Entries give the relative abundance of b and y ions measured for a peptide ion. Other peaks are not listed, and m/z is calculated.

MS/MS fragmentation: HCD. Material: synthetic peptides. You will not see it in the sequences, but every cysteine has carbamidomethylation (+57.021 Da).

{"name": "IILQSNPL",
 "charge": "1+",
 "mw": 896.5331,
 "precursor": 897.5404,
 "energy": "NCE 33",
 "msms": [[227.175,100,"b2"],[229.155,97,"y2"],[340.259,30,"b3"],[343.198,13,"y3"],[430.230,2,"y4"],[468.318,14,"b4"],[555.350,10,"b5"],[558.288,2,"y5"],[669.393,5,"b6"],[671.372,3,"y6"]]}

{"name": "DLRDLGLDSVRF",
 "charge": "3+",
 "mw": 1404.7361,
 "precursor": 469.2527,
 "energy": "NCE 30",
 "msms": [[166.086,2,"y1"],[229.118,6,"b2"],[250.627,3,"b4++"],[312.161,2,"y5++"],[322.187,9,"y2"],[335.680,3,"b6++"],[385.219,3,"b3"],[421.256,15,"y3"],[500.246,12,"b4"],[508.288,50,"y4"],[589.320,7,"y10++"],[613.330,10,"b5"],[623.315,93,"y5"],[670.352,100,"b6"],[736.399,9,"y6"],[783.436,13,"b7"],[793.420,5,"y7"],[898.463,3,"b8"]]}

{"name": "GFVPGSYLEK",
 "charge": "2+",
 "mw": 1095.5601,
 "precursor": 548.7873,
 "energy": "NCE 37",
 "msms": [[147.113,11,"y1"],[205.097,86,"b2"],[276.155,10,"y2"],[304.166,5,"b3"],[389.239,14,"y3"],[397.208,54,"y7++"],[552.303,7,"y4"],[639.335,10,"y5"],[696.356,35,"y6"],[793.409,100,"y7"],[892.477,4,"y8"]]}

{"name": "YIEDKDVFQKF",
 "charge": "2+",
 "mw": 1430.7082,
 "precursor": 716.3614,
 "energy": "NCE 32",
 "msms": [[166.086,23,"y1"],[277.155,86,"b2"],[294.181,100,"y2"],[406.197,18,"b3"],[422.240,16,"y3"],[521.224,21,"b4"],[569.774,19,"b9++"],[578.288,17,"y9++"],[634.830,17,"y10++"],[764.346,43,"b6"],[783.404,22,"y6"],[863.415,40,"b7"],[911.499,19,"y7"],[1010.483,27,"b8"],[1026.526,34,"y8"],[1138.542,35,"b9"],[1155.568,67,"y9"]]}

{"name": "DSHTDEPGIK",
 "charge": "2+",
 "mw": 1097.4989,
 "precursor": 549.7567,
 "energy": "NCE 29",
 "msms": [[147.113,64,"y1"],[260.197,7,"y2"],[340.125,31,"b3"],[414.271,72,"y4"],[441.173,9,"b4"],[448.727,100,"y8++"],[492.243,44,"y9++"],[543.314,10,"y5"],[556.200,19,"b5"],[658.341,26,"y6"],[759.388,87,"y7"],[839.317,29,"b8"],[952.401,9,"b9"]]}

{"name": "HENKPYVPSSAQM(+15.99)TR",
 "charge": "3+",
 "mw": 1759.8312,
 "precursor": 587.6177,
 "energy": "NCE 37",
 "msms": [[175.119,12,"y1"],[267.109,55,"b2"],[276.167,5,"y2"],[303.653,14,"b5++"],[381.152,14,"b3"],[385.185,24,"b6++"],[423.202,5,"y3"],[434.719,12,"b7++"],[447.211,33,"y8++"],[509.247,31,"b4"],[551.261,12,"y4"],[606.299,5,"b5"],[622.298,12,"y5"],[709.330,31,"y6"],[769.363,17,"b6"],[796.362,52,"y7"],[812.393,12,"y14++"],[868.431,21,"b7"],[893.415,100,"y8"],[992.483,5,"y9"]]}

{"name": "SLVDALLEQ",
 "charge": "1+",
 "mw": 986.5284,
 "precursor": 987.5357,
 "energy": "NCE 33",
 "msms": [[147.076,30,"y1"],[201.123,51,"b2"],[276.119,13,"y2"],[300.192,18,"b3"],[415.219,34,"b4"],[486.256,100,"b5"],[599.340,29,"b6"]]}

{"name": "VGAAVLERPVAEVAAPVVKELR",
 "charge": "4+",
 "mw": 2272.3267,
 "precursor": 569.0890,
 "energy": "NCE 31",
 "msms": [[157.097,50,"b2"],[175.119,18,"y1"],[228.134,52,"b3"],[288.203,32,"y2"],[299.171,43,"b4"],[398.240,10,"b5"],[417.246,5,"y3"],[420.769,98,"y7++"],[456.287,38,"y8++"],[491.806,15,"y9++"],[541.340,18,"y10++"],[545.341,15,"y4"],[588.344,27,"y16+++"],[596.838,15,"b12++"],[626.039,62,"y17+++"],[640.366,5,"b7"],[644.409,18,"y5"],[646.372,8,"b13++"],[659.061,52,"y18+++"],[682.741,22,"y19+++"],[706.420,32,"y20+++"],[725.427,67,"y21+++"],[743.477,10,"y6"],[840.530,100,"y7"],[911.567,20,"y8"],[938.554,18,"y17++"],[982.604,18,"y9"],[993.573,5,"b20++"],[1192.668,5,"b12"]]}

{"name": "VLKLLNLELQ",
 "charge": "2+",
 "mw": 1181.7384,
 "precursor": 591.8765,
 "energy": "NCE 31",
 "msms": [[147.076,21,"y1"],[213.160,24,"b2"],[260.160,26,"y2"],[341.255,7,"b3"],[397.779,14,"b7++"],[454.339,17,"b4"],[462.300,32,"b8++"],[567.423,31,"b5"],[681.466,25,"b6"],[794.550,30,"b7"],[923.592,100,"b8"],[970.593,14,"y8"],[1036.677,33,"b9"]]}

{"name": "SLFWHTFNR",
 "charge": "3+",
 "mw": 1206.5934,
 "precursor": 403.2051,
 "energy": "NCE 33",
 "msms": [[175.119,20,"y1"],[201.123,11,"b2"],[289.162,6,"y2"],[337.672,52,"y5++"],[430.712,11,"y6++"],[436.230,29,"y3"],[504.246,5,"y7++"],[517.248,2,"b8++"],[537.278,100,"y4"],[674.337,96,"y5"],[860.416,12,"y6"]]}

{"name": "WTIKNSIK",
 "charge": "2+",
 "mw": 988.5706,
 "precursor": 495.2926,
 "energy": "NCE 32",
 "msms": [[147.113,62,"y1"],[260.197,8,"y2"],[288.134,32,"b2"],[347.229,11,"y3"],[351.729,4,"y6++"],[365.698,4,"b6++"],[401.218,2,"b3"],[402.253,30,"y7++"],[461.272,34,"y4"],[529.313,1,"b4"],[589.367,54,"y5"],[643.356,3,"b5"],[702.451,100,"y6"],[730.388,19,"b6"],[803.499,95,"y7"],[843.472,10,"b7"]]}

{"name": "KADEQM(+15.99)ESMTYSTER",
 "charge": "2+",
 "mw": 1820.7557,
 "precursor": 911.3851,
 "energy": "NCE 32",
 "msms": [[175.119,57,"y1"],[200.139,18,"b2"],[304.162,14,"y2"],[315.166,54,"b3"],[405.209,13,"y3"],[444.209,26,"b4"],[492.241,46,"y4"],[572.267,13,"b5"],[655.305,59,"y5"],[756.352,61,"y6"],[848.345,17,"b7"],[887.393,39,"y7"],[974.425,100,"y8"],[1103.467,93,"y9"],[1250.503,30,"y10"],[1378.561,21,"y11"],[1507.604,17,"y12"]]}

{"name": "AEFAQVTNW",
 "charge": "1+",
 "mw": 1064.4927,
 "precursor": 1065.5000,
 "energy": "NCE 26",
 "msms": [[201.087,7,"b2"],[319.140,11,"y2"],[348.155,32,"b3"],[419.193,36,"b4"],[420.188,10,"y3"],[519.256,19,"y4"],[547.251,67,"b5"],[646.320,100,"b6"],[647.315,15,"y5"],[718.352,7,"y6"],[747.367,40,"b7"],[861.410,20,"b8"],[865.420,4,"y7"]]}